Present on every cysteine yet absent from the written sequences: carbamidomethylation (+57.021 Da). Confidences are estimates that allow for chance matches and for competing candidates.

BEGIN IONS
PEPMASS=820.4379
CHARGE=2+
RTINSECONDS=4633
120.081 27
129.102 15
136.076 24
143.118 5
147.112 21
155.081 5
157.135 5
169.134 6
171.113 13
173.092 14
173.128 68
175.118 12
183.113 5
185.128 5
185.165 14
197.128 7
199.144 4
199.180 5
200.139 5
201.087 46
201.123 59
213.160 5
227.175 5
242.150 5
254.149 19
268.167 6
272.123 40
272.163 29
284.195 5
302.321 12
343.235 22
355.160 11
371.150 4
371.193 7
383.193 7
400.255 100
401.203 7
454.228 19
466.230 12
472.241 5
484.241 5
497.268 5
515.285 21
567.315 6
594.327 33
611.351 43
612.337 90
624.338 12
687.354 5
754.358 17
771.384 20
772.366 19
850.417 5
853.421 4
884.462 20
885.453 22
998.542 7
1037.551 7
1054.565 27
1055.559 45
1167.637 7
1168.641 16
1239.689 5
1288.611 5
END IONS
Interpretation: TVAEALGILCPN[+0.9840]GPVK, 0.99
Mods: deamidation on N12
Chemical formula: C72H122N18O23S
Bonds covered: 13 of 15
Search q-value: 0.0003
Neutral mass: 1638.861 Da
Order not shown by the fragments: T1-V2, P14-V15
What each peak is:
147.112 → y1
343.235 → y3
400.255 → y4
515.285 → y5
612.337 → y6
772.366 → y7
885.453 → y8
998.542 → y9
1055.559 → y10
1168.641 → y11
1239.689 → y12
201.123 → b2
272.163 → b3
401.203 → b4
472.241 → b5
129.102 → y1-H2O
183.113 → b2-H2O
254.149 → b3-H2O
383.193 → b4-H2O
454.228 → b5-H2O
567.315 → b6-H2O
624.338 → b7-H2O
173.128 → a2
143.118 → internal VA-CO
155.081 → internal GP
157.135 → internal AL-CO
169.134 → internal PV-CO
171.113 → internal VA
173.092 → internal AE-CO
185.128 → internal AL
197.128 → internal PV
199.180 → internal IL-CO
201.087 → internal AE
227.175 → internal IL
242.150 → internal ALG
272.123 → internal AEA
284.195 → internal LGI
371.193 → internal VAEA
466.230 → internal PN[+0.9840]GPV

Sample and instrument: Source organism: Mus musculus. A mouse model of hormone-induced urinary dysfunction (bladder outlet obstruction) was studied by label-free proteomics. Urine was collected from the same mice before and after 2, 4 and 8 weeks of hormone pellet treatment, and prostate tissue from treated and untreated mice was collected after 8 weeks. Sample details: material: prostate; treatment: untreated; time: 8 weeks. The digesting enzyme was trypsin. MS instrument: Q Exactive | fragmentation: HCD.